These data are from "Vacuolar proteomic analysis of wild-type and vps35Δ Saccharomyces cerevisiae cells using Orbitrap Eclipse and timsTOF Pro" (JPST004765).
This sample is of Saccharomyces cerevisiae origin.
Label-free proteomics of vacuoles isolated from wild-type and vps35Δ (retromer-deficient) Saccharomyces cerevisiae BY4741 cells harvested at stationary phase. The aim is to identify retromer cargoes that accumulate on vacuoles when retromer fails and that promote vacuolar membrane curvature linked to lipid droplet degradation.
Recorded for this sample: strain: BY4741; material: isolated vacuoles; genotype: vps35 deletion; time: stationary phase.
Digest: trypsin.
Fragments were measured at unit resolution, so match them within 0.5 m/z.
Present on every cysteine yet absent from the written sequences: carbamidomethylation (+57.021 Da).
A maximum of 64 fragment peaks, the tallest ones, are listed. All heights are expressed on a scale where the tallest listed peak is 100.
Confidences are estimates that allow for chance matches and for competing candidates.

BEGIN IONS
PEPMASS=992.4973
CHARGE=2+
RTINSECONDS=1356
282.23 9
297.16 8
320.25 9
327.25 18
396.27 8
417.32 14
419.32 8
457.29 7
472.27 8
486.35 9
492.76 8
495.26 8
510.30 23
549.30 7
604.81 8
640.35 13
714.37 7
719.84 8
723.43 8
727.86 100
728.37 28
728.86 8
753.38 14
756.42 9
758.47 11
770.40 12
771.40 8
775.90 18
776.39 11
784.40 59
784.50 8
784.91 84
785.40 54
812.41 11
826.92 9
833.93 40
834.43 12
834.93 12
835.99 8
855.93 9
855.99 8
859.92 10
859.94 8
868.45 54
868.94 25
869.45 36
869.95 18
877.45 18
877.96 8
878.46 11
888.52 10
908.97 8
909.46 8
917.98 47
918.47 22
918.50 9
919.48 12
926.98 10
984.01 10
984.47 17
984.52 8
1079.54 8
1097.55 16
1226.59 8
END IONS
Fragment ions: 320.25 = b(3)-H2O; 417.32 = y(4); 549.30 = b(10)++; 727.86 = b(13)++; 758.47 = y(7); 784.40 = b(14)++; 833.93 = b(15)++; 984.47 = b(9); 1079.54 = b(10)-H2O; 1097.55 = b(10); 1226.59 = b(11)
Candidate peptides:
1. HLSETADETLENNIVSVL (highly likely, 85%)
2. anything else (less likely, 15%)
PTMs: none
Formula: C84H138N22O33
Theoretical neutral mass: 1982.9797 Da
Precursor mass error: +0.2 ppm
Share of listed intensity explained: 26%
Backbone bonds with an ion: 6 of 17
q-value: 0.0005
Protein: Ubiquitin carboxyl-terminal hydrolase RPN11 (RPN11, P43588)
Species: Saccharomyces cerevisiae
Neutral mass: 1982.980 Da
Termini: one end was not made by the enzyme
Order not shown by the fragments: H1-T9, S16-L18